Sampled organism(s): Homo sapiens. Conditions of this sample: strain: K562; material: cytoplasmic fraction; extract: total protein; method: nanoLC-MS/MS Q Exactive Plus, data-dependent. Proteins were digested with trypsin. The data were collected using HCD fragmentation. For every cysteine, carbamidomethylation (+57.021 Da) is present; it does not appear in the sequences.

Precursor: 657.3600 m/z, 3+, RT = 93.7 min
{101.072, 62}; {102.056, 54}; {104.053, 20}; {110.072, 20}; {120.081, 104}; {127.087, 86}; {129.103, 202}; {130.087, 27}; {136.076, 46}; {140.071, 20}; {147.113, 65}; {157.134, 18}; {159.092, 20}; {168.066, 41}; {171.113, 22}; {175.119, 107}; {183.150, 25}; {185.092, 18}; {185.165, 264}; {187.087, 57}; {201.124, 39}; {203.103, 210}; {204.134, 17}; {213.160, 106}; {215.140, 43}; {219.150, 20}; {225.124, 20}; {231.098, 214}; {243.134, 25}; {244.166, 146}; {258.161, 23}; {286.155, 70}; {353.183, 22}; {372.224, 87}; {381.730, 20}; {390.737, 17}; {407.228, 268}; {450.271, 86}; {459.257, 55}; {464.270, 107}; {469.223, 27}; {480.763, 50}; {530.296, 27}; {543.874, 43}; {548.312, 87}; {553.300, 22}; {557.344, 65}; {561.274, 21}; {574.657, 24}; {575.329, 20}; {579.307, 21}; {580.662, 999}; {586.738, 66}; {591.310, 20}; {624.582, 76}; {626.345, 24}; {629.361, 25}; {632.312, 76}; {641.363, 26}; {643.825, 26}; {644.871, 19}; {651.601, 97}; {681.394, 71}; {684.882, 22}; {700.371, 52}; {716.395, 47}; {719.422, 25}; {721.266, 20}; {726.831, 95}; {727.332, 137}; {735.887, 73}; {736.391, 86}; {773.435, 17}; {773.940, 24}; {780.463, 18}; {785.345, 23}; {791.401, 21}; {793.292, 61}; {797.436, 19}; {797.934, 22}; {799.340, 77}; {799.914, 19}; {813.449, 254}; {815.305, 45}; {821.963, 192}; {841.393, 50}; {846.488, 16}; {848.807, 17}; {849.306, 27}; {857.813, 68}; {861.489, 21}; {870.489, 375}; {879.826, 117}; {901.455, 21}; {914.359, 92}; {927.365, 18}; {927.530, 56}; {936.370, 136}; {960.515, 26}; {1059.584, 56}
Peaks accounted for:
y1	147.113
y3	372.224
y4	459.257
y5	530.296
y6	629.361
y7	716.395
y8	813.449
y8^2	407.228
y9	960.515
y9^2	480.763
y10	1059.584
y12^2	644.871
y15^2	773.435
y16^2	821.963
y16^3	548.312
y17^2	870.489
y17^3	580.662
b2	231.098
y1-H2O	129.103
y1-NH3	130.087
y17-H2O^2	861.489
a2	203.103
int PPGSIT	553.300
immonium Q	101.072
immonium E	102.056
immonium F	120.081
y15^2 M+1	773.940
Match: TEPPGSITKVFPSVASPQK (secure)
Modified residues: none
Elemental formula: C89H144N22O28
Calculated mass: 1969.0520 Da
Precursor mass error: +3.1 ppm
Protein match: Hemogen (HEMGN, Q9BXL5)
Species: Homo sapiens